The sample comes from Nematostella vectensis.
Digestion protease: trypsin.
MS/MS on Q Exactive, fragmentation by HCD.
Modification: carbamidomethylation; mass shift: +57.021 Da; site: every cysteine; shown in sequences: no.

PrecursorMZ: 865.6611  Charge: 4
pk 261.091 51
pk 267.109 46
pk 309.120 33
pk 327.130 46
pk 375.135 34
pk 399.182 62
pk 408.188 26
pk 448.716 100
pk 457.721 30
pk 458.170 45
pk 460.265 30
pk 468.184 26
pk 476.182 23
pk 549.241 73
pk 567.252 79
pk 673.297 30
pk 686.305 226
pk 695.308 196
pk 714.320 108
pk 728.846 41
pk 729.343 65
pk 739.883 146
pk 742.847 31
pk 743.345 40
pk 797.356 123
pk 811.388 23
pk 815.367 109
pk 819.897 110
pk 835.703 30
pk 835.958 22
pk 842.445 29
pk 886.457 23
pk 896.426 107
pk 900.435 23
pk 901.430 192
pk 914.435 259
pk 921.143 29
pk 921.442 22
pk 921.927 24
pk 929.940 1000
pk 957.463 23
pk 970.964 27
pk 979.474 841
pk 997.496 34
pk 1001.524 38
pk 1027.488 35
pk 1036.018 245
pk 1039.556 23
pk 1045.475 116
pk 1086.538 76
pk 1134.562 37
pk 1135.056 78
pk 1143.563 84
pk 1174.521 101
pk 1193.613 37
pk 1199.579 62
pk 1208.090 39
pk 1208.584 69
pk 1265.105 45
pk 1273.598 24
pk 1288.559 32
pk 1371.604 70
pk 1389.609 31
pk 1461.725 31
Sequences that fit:
* HENSVFTVMENTLVGYCPVTYTTLNERER [0.99]
PTMs: only the fixed ones
Elemental formula: C149H231N41O50S2
Matched intensity: 88%
Bond coverage: 16 of 28
From protein: Vitellogenin (NEMVEDRAFT_v1g205229, A7S177)
Protein positions: 219-247
Protein's organism: Nematostella vectensis
Precursor neutral mass: 3458.615 Da
Order taken from the database: H1-E2, N3-S4, P18-E26, R27-R29
Annotated peaks: [(460.27, "y3"), (739.88, "y12^2"), (819.90, "y13^2"), (901.43, "y14^2"), (929.94, "y15^2"), (979.47, "y16^2"), (1036.02, "y17^2"), (1086.54, "y18^2"), (1143.56, "y19^2"), (1208.09, "y20^2"), (1273.60, "y21^2"), (267.11, "b2"), (468.18, "b4"), (567.25, "b5"), (714.32, "b6"), (815.37, "b7"), (408.19, "b7^2"), (914.44, "b8"), (457.72, "b8^2"), (1045.48, "b9"), (1174.52, "b10"), (1288.56, "b11"), (1389.61, "b12"), (695.31, "b12^2"), (1461.73, "y12-NH3"), (811.39, "y13-NH3^2"), (970.96, "y16-NH3^2"), (1134.56, "y19-H2O^2"), (1135.06, "y19-NH3^2"), (1199.58, "y20-NH3^2"), (549.24, "b5-H2O"), (797.36, "b7-H2O"), (399.18, "b7-H2O^2"), (896.43, "b8-H2O"), (448.72, "b8-H2O^2"), (1371.60, "b12-H2O"), (686.31, "b12-H2O^2"), (742.85, "b13-H2O^2"), (261.09, "internal ME"), (375.14, "internal MEN"), (476.18, "internal MENT"), (743.35, "b13-H2O^2 isotope"), (1208.58, "y20^2 isotope")]